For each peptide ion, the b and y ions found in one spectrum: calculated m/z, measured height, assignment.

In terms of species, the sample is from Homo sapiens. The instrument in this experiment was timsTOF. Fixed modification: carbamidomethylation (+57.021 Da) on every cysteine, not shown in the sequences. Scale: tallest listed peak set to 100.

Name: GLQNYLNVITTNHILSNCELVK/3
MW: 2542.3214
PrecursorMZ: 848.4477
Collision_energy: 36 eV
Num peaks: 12
413.214 28 b4
576.278 50 b5
606.824 64 y10^2
762.381 40 y6
821.435 100 y14^2
847.965 84 b15^2
849.413 47 y7
927.991 73 y16^2
984.533 91 y17^2
1066.064 54 y18^2
1123.086 70 y19^2
1187.115 60 y20^2

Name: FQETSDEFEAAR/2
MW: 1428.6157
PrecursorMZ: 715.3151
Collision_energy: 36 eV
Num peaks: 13
276.134 91 b2
317.193 65 y3
405.177 40 b3
446.236 76 y4
506.225 55 b4
593.304 40 y5
708.284 100 b6
722.347 54 y6
837.326 34 b7
837.374 88 y7
924.406 49 y8
1025.453 84 y9
1154.496 60 y10

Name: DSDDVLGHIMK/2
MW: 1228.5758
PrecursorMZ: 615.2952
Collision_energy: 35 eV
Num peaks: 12
278.153 44 y2
318.093 38 b3
433.120 65 b4
528.296 31 y4
532.189 63 b5
585.318 100 y5
698.402 44 y6
797.470 43 y7
839.353 38 b8
912.497 46 y8
952.437 74 b9
1083.478 51 b10

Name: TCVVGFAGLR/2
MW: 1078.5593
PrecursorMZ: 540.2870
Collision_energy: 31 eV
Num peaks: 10
262.086 48 b2
288.203 23 y2
361.154 31 b3
416.262 20 y4
460.222 22 b4
563.330 11 y5
620.352 56 y6
719.420 72 y7
818.488 100 y8
978.519 15 y9

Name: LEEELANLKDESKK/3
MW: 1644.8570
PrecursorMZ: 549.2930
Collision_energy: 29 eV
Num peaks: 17
243.134 81 b2
372.177 48 b3
424.248 77 y7^2
491.282 67 y4
501.219 49 b4
573.330 100 y10^2
606.309 53 y5
614.303 39 b5
637.851 45 y11^2
685.340 28 b6
702.372 88 y12^2
734.404 40 y6
766.894 57 y13^2
847.488 60 y7
961.531 17 y8
1032.568 57 y9
1274.695 22 y11

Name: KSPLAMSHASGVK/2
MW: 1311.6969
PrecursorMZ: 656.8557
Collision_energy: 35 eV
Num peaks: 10
461.272 62 y5
598.331 100 y6
685.363 80 y7
816.403 61 y8
852.440 79 b8
887.440 39 y9
923.477 57 b9
1000.524 77 y10
1097.577 65 y11
1184.609 48 y12